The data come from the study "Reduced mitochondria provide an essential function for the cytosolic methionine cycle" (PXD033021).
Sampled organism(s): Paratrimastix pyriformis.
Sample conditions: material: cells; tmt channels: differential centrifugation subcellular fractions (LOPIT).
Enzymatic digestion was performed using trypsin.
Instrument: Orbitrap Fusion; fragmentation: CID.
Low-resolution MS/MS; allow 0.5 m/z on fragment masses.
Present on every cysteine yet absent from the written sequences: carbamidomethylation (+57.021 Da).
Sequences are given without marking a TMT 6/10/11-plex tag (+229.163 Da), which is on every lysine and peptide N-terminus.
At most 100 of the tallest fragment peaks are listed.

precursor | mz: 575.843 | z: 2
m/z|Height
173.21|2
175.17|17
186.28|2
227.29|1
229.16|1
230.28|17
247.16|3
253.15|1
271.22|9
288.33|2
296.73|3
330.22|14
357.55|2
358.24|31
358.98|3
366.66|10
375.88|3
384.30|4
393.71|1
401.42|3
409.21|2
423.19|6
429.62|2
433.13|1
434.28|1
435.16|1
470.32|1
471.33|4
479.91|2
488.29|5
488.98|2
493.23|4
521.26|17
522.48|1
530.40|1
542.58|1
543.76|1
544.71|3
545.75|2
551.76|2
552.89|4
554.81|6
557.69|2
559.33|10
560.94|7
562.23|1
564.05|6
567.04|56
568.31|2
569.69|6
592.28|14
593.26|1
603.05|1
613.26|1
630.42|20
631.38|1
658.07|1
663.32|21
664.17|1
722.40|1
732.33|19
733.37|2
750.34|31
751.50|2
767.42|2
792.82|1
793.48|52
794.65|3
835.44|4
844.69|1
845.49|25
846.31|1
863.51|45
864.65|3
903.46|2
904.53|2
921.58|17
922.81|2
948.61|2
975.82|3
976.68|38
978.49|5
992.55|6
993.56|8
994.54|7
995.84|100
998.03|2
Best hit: QYAASLLR (firm, 99%)
PTMs: only the fixed ones; Share of listed intensity explained: 62%; Backbone bonds with an ion: 7 of 7; Stretches of unproven order: none
Ions assigned: 175.17 = y1, 271.22 = y2-17 or y5-18^2, 288.33 = y2, 330.22 = a1, 358.24 = b1, 384.30 = y3-17, 401.42 = y3, 471.33 = y4-17, 488.29 = y4, 493.23 = a2, 521.26 = b2, 559.33 = y5, 567.04 = precursor-18^2, 592.28 = b3, 593.26 = b3 isotope, 630.42 = y6, 631.38 = y6 isotope, 663.32 = b4, 664.17 = b4 isotope, 732.33 = b5-18, 750.34 = b5, 751.50 = b5 isotope, 793.48 = y7, 794.65 = y7 isotope, 845.49 = b6-18, 846.31 = b6-18 isotope, 863.51 = b6, 864.65 = b6 isotope, 976.68 = b7